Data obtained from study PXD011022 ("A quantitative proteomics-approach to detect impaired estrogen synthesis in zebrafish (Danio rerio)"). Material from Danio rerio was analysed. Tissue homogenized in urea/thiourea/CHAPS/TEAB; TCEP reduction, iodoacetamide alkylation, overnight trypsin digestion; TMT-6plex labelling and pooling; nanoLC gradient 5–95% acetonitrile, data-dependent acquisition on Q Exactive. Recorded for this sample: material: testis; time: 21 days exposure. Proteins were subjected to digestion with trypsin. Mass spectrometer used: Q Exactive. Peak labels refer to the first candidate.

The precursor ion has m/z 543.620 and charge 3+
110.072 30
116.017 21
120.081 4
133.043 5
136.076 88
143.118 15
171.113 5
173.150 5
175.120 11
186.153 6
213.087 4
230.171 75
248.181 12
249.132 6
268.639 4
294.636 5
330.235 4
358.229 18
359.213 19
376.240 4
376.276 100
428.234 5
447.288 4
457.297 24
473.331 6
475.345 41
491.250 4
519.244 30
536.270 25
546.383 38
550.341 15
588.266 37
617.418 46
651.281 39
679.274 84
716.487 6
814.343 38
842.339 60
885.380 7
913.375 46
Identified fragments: 376.276 = y1, 475.345 = y2, 546.383 = y3, 617.418 = y4, 716.487 = y5, 359.213 = b1, 519.244 = b2, 679.274 = b3, 842.339 = b4, 913.375 = b5, 491.250 = a2, 651.281 = a3, 814.343 = a4, 885.380 = a5, 143.118 = internal-AV-CO, 171.113 = internal-AV, 133.043 = immonium C(cam), 136.076 = immonium Y, 230.171 = whole tag
First choice: [+229.1629]-EC[+57.0215]C[+57.0215]YAVAAVK[+229.1629] - 99%
Mods: a TMT 6/10/11-plex tag on the N-terminus, carbamidomethylation on C2, carbamidomethylation on C3 and a TMT 6/10/11-plex tag on K10; Molecular formula: C65[13C]8H119N15[15N]2O20S2; Calculated mass: 1627.8468 Da; Explained intensity: 75%; Bond coverage: 9 of 9; Source protein: Serotransferrin (tfa, B8JL43); Residues whose order the peaks leave open: none